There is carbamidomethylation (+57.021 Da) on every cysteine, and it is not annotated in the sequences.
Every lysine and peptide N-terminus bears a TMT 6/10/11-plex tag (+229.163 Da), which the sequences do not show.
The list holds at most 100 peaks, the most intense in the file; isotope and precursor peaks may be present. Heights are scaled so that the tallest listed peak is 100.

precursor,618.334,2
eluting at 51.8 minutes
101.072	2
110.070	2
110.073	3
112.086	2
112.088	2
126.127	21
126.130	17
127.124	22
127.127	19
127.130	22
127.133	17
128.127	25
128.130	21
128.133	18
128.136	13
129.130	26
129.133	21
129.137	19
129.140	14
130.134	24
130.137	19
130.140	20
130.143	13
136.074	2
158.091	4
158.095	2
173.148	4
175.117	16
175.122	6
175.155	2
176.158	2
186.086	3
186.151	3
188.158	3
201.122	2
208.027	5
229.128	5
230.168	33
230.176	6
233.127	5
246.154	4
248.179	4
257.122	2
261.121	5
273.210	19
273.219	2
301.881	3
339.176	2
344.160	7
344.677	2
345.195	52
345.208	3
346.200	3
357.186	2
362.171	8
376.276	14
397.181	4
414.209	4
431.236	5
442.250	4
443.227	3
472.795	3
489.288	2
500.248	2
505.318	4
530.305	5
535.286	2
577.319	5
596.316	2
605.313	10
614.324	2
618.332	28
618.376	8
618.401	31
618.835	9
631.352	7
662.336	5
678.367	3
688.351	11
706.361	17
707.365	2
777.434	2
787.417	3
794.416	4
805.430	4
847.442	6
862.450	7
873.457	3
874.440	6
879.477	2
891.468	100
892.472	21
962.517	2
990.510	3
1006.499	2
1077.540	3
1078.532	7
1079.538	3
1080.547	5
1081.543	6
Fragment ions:
891.468,y8
345.195,b1
230.168,whole tag
618.332,prec²⁺
129.130,tag reporter
128.127,tag reporter
130.134,tag reporter
127.124,tag reporter
127.130,tag reporter
129.133,tag reporter
892.472,y8 13C
128.130,tag reporter
126.127,tag reporter
130.140,tag reporter
130.137,tag reporter
127.127,tag reporter
129.137,tag reporter
128.133,tag reporter
126.130,tag reporter
127.133,tag reporter
706.361,b4
175.117,y1
129.140,tag reporter
130.143,tag reporter
128.136,tag reporter
688.351,b4-H2O
605.313,b3
618.835,prec²⁺ 13C
362.171,int(PYT)
862.450,b6
344.160,int(PYT-H2O)
631.352,y6
874.440,y8-NH3
431.236,y4
577.319,a3
530.305,y5
229.128,y2-NH3
261.121,int(PY)
233.127,int(PY-CO)
442.250,b2
805.430,b5
158.091,y1-NH3
794.416,y7
246.154,y2
414.209,y4-NH3
873.457,y8-H2O
678.367,a4
186.086,int(GQ)
990.510,b7
346.200,b1 13C
787.417,b5-H2O
201.122,int(TV)
777.434,a5
257.122,int(GQA)
101.072,Imm-Q
357.186,y3-NH3
614.324,y6-NH3
112.086,Imm-R-NH3
707.365,b4 13C
136.074,Imm-Y
962.517,a7
Best match: DPYTVGQAR
How sure: very strong
Modified residues: only the fixed ones
Elemental formula: C51[13C]4H87N14[15N]O17
Calculated mass: 1234.6509 Da
Intensity explained: 80%
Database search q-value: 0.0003

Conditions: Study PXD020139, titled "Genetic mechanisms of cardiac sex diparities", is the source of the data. The specimen is from Mus musculus. Experimental condition: material: heart; mixed conditions: sexes and strains or genotypes in one TMT set; fraction: 3. Digestion enzyme: trypsin. Fragment spectra were generated by HCD and measured on Q Exactive HF.